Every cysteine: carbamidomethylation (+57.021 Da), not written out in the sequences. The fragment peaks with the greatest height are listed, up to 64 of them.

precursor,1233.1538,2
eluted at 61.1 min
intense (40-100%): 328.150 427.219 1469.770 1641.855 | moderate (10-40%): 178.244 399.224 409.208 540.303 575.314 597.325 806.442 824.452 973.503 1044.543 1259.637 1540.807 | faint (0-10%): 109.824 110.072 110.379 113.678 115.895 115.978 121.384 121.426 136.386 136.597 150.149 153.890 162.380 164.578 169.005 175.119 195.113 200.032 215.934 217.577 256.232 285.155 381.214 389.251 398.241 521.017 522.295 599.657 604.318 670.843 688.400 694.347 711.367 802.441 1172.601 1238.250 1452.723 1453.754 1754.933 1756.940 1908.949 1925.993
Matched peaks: 1469.770 -> y14, 427.219 -> b4, 1641.855 -> y16, 328.150 -> b3, 540.303 -> b5, 399.224 -> a4, 1540.807 -> y15, 973.503 -> y9, 575.314 -> y5, 824.452 -> b8, 1044.543 -> y10, 597.325 -> b6, 1259.637 -> y12, 806.442 -> b8-18, 409.208 -> b4-18, 175.119 -> y1, 389.251 -> y3, 688.400 -> y6, 1925.993 -> y19, 711.367 -> b7, 285.155 -> LGN internal, 1754.933 -> y17, 1172.601 -> y11, 522.295 -> b5-18, 802.441 -> y7, 195.113 -> b2-18, 694.347 -> b7-17, 398.241 -> LGNI internal
Assignment: (ac)-LGDVLGNITAPLSQAGNNIGETIR, probability 85%; something unlisted, probability 15%
Modified residues: acetylation on the N-terminus | Monoisotopic mass: 2464.2922 Da | Precursor error: +0.4 ppm | Cleavages seen: 17 of 23 | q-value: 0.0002 | Observed mass: 2464.293 Da | Order not shown by the fragments: L1-D3, P11-L12, G16-N17, G20-E21, T22-I23

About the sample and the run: Organism: Prevotella intermedia ATCC 25611 = DSM 20706. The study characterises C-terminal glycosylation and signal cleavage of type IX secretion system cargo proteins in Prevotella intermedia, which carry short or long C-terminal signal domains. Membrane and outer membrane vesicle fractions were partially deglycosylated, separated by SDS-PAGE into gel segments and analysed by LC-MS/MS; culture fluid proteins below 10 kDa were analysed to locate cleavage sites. Sample details: strain: ATCC 25611; medium: brain-heart infusion and tryptic soy broth with hemin, vitamin K and cysteine; time: 24 h growth. Digestion: trypsin. Tandem mass spectra were obtained on Orbitrap Fusion Lumos.